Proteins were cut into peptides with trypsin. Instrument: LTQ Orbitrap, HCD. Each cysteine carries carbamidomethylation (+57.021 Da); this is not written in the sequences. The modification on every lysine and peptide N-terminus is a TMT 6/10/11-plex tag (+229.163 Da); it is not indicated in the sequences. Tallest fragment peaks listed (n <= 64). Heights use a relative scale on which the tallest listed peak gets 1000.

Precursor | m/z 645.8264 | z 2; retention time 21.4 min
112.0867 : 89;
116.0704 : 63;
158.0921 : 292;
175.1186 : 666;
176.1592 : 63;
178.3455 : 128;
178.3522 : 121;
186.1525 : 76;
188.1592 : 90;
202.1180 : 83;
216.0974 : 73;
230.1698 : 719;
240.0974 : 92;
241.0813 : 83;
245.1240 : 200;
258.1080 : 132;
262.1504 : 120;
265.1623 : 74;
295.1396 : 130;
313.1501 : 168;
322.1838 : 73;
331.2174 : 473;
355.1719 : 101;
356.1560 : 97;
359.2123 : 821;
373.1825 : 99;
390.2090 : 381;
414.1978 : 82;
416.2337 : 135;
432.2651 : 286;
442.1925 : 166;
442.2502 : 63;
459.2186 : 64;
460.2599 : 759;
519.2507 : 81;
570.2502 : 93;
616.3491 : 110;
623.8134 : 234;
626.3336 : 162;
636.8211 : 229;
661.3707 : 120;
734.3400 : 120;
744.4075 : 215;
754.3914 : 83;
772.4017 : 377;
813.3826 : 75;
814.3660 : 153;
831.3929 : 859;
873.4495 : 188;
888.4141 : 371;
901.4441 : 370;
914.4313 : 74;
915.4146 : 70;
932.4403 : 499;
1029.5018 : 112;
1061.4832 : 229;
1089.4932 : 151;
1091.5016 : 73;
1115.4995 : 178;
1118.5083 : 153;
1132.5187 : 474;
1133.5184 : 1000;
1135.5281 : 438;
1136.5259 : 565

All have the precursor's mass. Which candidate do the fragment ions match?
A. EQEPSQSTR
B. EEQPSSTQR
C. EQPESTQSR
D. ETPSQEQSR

Best fit: D

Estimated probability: 0.99
Assigned peaks: 112.0867 imm(R-NH3), 158.0921 y1-NH3, 175.1186 y1, 216.0974 internal-SQ, 230.1698 whole tag, 240.0974 internal-QE-H2O, 245.1240 y2-NH3, 258.1080 internal-QE, 262.1504 y2, 295.1396 internal-PSQ-H2O, 313.1501 internal-PSQ, 331.2174 a1, 359.2123 b1, 373.1825 y3-NH3, 390.2090 y3, 414.1978 internal-TPSQ, 432.2651 a2, 442.1925 internal-PSQE, 442.2502 b2-H2O, 460.2599 b2, 519.2507 y4, 570.2502 internal-PSQEQ, 626.3336 b4-H2O, 636.8211 p-H2O++, 734.3400 y6, 744.4075 a5, 754.3914 b5-H2O, 772.4017 b5, 813.3826 y7-H2O, 814.3660 y7-NH3, 831.3929 y7, 873.4495 a6, 901.4441 b6, 914.4313 y8-H2O, 915.4146 y8-NH3, 932.4403 y8, 1029.5018 b7